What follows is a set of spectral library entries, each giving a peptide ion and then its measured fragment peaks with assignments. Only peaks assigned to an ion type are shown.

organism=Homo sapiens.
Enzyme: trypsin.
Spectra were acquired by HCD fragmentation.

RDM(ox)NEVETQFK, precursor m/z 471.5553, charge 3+
112.088: 3 <Imm-R-NH3>
120.081: 3 <Imm-F>
129.103: 9 <y1-H2O>
130.087: 5 <y1-NH3>
147.113: 11 <y1>
201.124: 4 <internal EV-CO>
210.090: 6 <b3^2>
226.083: 5 <internal NE-H2O>
229.119: 6 <internal EV>
230.113: 10 <internal TQ>
244.093: 4 <internal NE>
267.111: 7 <b4^2>
272.136: 20 <b2>
276.172: 5 <y2-H2O>
294.182: 38 <y2>
323.123: 13 <b5-NH3^2>
331.633: 25 <b5^2>
355.174: 3 <b3-CH4SO>
358.165: 4 <internal EVE>
377.181: 4 <internal TQF>
404.231: 8 <y3-H2O>
405.215: 16 <y3-NH3>
419.172: 27 <b3>
422.242: 7 <y3>
469.218: 16 <b4-CH4SO>
505.220: 9 <a4>
523.290: 42 <y4>
533.216: 73 <b4>
598.260: 18 <b5-CH4SO>
645.233: 7 <b5-NH3>
652.333: 100 <y5>
662.259: 89 <b5>
744.301: 4 <b6-NH3>
751.401: 42 <y6>
Est. probability: 99%